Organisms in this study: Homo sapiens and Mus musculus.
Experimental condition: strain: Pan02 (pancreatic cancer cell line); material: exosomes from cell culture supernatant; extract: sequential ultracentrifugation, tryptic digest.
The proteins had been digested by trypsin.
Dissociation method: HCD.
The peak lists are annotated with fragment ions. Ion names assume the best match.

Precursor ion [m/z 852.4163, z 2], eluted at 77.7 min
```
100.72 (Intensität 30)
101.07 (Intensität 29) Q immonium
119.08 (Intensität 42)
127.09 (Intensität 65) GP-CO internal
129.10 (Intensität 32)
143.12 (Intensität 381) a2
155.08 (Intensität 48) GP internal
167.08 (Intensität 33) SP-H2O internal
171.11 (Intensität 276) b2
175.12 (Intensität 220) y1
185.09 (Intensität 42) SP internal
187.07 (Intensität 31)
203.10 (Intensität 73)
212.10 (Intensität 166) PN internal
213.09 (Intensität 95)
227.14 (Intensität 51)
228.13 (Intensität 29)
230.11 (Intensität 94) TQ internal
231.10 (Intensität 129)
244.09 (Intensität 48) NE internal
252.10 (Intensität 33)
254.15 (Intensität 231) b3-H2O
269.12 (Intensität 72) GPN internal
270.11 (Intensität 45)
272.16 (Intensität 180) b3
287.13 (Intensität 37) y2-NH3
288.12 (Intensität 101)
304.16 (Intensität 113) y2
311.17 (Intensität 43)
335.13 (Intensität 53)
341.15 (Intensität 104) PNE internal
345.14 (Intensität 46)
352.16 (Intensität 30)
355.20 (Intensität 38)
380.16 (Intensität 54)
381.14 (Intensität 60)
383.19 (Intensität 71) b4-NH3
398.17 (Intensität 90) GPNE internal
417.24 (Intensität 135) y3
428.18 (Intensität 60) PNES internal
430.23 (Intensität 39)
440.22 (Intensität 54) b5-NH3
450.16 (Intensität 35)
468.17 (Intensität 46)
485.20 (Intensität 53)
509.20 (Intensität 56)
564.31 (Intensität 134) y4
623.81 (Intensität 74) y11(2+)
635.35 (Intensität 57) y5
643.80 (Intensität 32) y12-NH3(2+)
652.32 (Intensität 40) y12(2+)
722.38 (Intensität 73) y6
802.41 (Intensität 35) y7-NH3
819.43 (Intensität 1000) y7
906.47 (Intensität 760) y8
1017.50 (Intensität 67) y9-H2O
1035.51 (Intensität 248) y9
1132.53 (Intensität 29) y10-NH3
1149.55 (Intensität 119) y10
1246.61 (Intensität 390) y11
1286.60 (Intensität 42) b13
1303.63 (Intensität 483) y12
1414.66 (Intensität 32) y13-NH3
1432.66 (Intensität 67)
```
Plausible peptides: {"GITQGPNESPSAFLER selected as M+1": 0.90}
PTMs: none | Elemental formula: C73H115N21O26 | Cleavages seen: 14 of 15 | Precursor neutral mass: 1702.818 Da (M+1 peak)